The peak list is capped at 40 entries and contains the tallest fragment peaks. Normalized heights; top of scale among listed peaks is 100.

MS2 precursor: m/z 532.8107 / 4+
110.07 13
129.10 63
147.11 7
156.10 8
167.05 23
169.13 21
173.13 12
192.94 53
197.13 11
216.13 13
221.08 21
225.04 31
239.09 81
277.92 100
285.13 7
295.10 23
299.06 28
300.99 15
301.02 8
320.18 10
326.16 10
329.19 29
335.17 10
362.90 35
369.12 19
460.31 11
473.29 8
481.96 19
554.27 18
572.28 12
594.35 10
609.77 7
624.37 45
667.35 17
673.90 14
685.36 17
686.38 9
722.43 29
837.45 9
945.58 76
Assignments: y1 +K = 147.11, y3 +K[Lactyl]L = 460.31, y7 = 945.58, y7++ = 473.29, y10++ +SSK = 624.37, y11++ +V = 673.90, y12++ +P = 722.43, y12+++ = 481.96, y15+++ +HSL = 594.35, b5 = 572.28, b6 +L = 685.36, y1-H2O = 129.10, b5-H2O = 554.27, b6-H2O = 667.35, a2 = 173.13, imm. H = 110.07
Peptide call: LSFHSLPVSSKPFQIK[Lactyl]LK [35%] / something else [65%]

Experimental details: Taxon: Frankliniella sp. BIOUG14947-G11. Sample conditions: material: whole insect; extract: anti-lactyllysine immunoaffinity enrichment. Digestion was done with trypsin. Spectra from Q Exactive HF, fragmentation method HCD.